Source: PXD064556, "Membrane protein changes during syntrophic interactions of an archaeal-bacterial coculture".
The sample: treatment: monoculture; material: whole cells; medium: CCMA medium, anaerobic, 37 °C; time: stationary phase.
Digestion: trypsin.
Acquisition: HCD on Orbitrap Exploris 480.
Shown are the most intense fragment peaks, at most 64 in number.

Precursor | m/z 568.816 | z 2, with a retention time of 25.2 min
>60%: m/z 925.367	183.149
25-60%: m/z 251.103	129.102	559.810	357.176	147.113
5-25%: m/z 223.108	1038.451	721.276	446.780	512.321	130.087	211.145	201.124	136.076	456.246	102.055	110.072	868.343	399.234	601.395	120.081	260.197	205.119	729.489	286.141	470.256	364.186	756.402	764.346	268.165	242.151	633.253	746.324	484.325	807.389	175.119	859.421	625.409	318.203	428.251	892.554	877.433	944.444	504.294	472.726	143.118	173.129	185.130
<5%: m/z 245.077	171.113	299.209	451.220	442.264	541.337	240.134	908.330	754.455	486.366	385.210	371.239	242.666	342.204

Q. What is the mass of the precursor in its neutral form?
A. Result 1135.617 Da; calc: (m/z − 1.00728) × 2.

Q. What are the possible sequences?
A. EDYKDILLK
Match confidence: almost certain, 99%
Not ruled out: -

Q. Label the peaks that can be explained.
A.
- a1+, 102.055
- y1-H2O+, 129.102
- y1-NH3+, 130.087
- imm. Y, 136.076
- y1+, 147.113
- b2+, 245.077
- y2+, 260.197
- internal-DIL, 342.204
- y7++, 446.780
- y4+, 486.366
- y8++, 504.294
- parent-H2O++, 559.810
- y5+, 601.395
- b5-H2O+, 633.253
- y6+, 729.489
- b6+, 764.346
- b7-H2O+, 859.421
- b7+, 877.433
- y7+, 892.554

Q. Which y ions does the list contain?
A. y1, y2, y4, y5, y6, y7 and y8.

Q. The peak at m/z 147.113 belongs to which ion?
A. The ion at m/z 147.113 is y1+, corresponding to the last residue (K), charge 1+.